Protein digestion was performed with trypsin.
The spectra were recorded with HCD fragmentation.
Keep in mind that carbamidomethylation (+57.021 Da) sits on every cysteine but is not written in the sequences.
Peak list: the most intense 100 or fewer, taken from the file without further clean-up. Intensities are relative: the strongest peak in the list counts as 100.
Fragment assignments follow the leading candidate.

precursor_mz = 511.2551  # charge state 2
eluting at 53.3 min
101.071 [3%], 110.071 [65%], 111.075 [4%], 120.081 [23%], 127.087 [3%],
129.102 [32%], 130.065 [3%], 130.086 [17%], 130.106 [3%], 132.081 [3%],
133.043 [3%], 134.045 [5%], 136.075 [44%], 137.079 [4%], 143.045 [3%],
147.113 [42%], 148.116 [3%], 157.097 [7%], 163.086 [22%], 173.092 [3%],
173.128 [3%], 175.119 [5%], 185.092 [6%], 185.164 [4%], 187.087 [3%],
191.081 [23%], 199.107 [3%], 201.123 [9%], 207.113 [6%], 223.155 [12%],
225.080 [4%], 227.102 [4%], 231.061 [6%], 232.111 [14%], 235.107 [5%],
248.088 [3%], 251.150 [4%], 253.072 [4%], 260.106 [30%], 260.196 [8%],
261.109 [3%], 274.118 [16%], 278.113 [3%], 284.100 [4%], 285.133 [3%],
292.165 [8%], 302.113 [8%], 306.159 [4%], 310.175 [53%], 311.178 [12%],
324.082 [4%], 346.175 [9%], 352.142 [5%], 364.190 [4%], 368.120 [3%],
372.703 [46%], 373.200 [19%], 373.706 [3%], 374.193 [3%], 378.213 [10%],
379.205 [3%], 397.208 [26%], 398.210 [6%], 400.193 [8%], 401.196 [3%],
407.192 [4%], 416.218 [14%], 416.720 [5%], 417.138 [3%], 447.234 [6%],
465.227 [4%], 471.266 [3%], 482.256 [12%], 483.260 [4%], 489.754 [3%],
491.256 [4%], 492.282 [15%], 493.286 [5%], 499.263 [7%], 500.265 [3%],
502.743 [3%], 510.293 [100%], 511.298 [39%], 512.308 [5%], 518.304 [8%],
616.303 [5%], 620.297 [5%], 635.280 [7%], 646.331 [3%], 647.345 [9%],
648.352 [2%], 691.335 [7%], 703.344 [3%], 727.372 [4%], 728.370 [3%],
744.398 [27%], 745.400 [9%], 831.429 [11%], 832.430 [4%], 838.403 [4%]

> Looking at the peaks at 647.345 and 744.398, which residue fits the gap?
The match is proline (P): gap 97.053, residue mass 97.053.

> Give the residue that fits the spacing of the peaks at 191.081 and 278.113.
Gap: 87.032 | Match: serine (S) | Residue mass: 87.032

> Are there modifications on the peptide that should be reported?
The answer is yes: carbamylation on the N-terminus.

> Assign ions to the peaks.
m/z 120.081: imm. F
m/z 129.102: y_1-H2O
m/z 130.086: y_1-NH3
m/z 130.106: y_1-H2O isotope
m/z 147.113: y_1
m/z 148.116: y_1 isotope
m/z 163.086: a_1
m/z 191.081: b_1
m/z 260.106: b_2-H2O
m/z 261.109: b_2-H2O isotope
m/z 278.113: b_2
m/z 364.190: y_6-NH3 2+
m/z 372.703: y_6 2+
m/z 416.218: y_7 2+
m/z 416.720: y_7 2+ isotope
m/z 502.743: precursor-NH3 2+
m/z 518.304: y_4
m/z 647.345: y_5
m/z 648.352: y_5 isotope
m/z 727.372: y_6-NH3
m/z 728.370: y_6-NH3 isotope
m/z 744.398: y_6
m/z 745.400: y_6 isotope
m/z 831.429: y_7
m/z 832.430: y_7 isotope

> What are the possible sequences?
1. (carb)-FSPENTRK (99%)